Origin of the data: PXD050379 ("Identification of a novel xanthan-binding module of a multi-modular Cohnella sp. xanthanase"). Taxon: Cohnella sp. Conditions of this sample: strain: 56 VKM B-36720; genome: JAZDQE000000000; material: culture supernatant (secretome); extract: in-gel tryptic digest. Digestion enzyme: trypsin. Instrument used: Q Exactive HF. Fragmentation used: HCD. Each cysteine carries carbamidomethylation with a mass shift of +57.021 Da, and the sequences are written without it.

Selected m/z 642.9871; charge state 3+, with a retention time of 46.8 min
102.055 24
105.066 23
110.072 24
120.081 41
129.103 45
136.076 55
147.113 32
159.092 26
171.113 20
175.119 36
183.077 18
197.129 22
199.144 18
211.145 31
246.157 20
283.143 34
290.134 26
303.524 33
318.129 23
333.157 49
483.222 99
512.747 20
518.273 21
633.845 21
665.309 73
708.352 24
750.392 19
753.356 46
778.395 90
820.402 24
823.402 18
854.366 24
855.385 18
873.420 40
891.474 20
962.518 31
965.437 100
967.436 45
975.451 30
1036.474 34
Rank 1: RFDVM[+15.9949]IIAPCTGNTTSK
Chance of being right: 90%
Alternatives: none close
Modified residues: oxidation on M5
Molecular formula: C81H135N23O27S2
Calculated monoisotopic mass: 1925.9339 Da
Precursor error: +2.9 ppm
Share of listed intensity explained: 51%
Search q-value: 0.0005
From protein: Dipicolinate synthase subunit B (KB449_14360, A0ABT6THU7)
Location: 84-100
Neutral mass: 1925.939 Da
Order taken from the database: R1-V4, P9-C10, T11-S16
Annotation: imm(F) at 120.08; y1-H2O at 129.10; y1 at 147.11; y3-H2O^2 at 159.09; TTS internal at 290.13; b5^2 at 333.16; y9^2 at 483.22; b4 at 518.27; b5 at 665.31; y7 at 708.35; b6 at 778.40; b7 at 891.47; b8 at 962.52; y9 at 965.44; y10 at 1036.47